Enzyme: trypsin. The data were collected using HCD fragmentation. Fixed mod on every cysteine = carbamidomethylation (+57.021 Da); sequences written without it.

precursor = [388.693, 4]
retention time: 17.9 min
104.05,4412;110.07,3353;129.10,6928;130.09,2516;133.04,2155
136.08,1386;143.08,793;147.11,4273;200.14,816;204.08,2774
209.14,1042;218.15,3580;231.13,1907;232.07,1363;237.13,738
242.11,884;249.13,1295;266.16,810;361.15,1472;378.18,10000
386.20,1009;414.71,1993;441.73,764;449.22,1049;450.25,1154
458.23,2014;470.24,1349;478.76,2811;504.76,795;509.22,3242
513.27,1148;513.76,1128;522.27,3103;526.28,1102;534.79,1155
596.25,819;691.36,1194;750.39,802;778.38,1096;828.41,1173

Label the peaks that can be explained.
y1 +K: 147.11
y2 +A: 218.15
y3 +C: 378.18
y4 +M: 509.22
y5 +S: 596.25
b2 +KH: 266.16
b8^2+: 450.25
b9^2+ +G: 478.76
b10^2+ +S: 522.27
y1-H2O: 129.10
y1-NH3: 130.09
y2-H2O: 200.14
y3-NH3: 361.15
b2-NH3: 249.13
b8-NH3^2+: 441.73
b9-NH3^2+: 470.24
b10-H2O^2+: 513.27
b10-NH3^2+: 513.76
internal CA-CO: 204.08
internal HV-CO: 209.14
internal CA: 232.07
internal HV: 237.13
imm. M: 104.05
imm. H: 110.07
imm. C(cam): 133.04
imm. Y: 136.08

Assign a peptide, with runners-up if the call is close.
KHVSRAYGGSMCAK
How sure: very high, 99%

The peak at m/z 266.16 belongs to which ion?
The peak at m/z 266.16 is assigned to b2, which represents the first 2 residues (KH), charge 1+.

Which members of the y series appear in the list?
y1, y2, y3, y4 and y5.

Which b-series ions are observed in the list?
b2, b8, b9 and b10.

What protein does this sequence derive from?
Large ribosomal subunit protein eL34 (RPL34, P49207), residues 72 to 85.